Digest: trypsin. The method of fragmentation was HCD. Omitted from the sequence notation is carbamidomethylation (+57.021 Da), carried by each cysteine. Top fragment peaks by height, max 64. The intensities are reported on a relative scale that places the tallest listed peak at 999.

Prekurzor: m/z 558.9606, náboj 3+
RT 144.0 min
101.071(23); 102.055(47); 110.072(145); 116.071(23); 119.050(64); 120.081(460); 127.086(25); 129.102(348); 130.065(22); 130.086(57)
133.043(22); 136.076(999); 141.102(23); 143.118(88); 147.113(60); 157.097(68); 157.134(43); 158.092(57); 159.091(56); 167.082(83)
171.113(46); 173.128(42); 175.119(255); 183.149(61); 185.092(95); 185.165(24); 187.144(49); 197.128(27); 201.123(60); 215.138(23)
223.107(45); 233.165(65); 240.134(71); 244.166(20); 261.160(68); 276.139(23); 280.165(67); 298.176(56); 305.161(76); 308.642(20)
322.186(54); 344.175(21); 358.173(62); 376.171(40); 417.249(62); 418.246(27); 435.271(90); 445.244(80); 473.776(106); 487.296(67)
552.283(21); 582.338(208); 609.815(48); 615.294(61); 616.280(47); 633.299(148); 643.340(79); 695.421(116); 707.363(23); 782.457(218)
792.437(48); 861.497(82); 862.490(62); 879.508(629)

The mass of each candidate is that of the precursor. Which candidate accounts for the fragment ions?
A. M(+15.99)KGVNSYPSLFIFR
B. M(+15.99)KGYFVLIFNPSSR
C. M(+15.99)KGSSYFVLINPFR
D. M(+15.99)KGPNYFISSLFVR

A
A count of matched b and y ions gives 10 for A, 4 for B, 4 for C and 3 for D.

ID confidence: 99%
Interpreted peaks: F immonium 120.081, int(GV-28) 129.102, Y immonium 136.076, int(GV) 157.097, y1-17 158.092, b3^2+ 167.082, int(SL-28) 173.128, y1 175.119, int(PS) 185.092, int(SL) 201.123, int(LF-28) 233.165, int(LF) 261.160, b2 276.139, int(PSL-18) 280.165, int(PSL) 298.176, a3 305.161, b6-17^2+ 308.642, y2 322.186, int(GVNS) 358.173, y3-17 418.246, y3 435.271, int(PSLF) 445.244, y4 582.338, b6-18 615.294, b6-17 616.280, b6 633.299, y5 695.421, y6 782.457, y7-18 861.497, y7-17 862.490, y7 879.508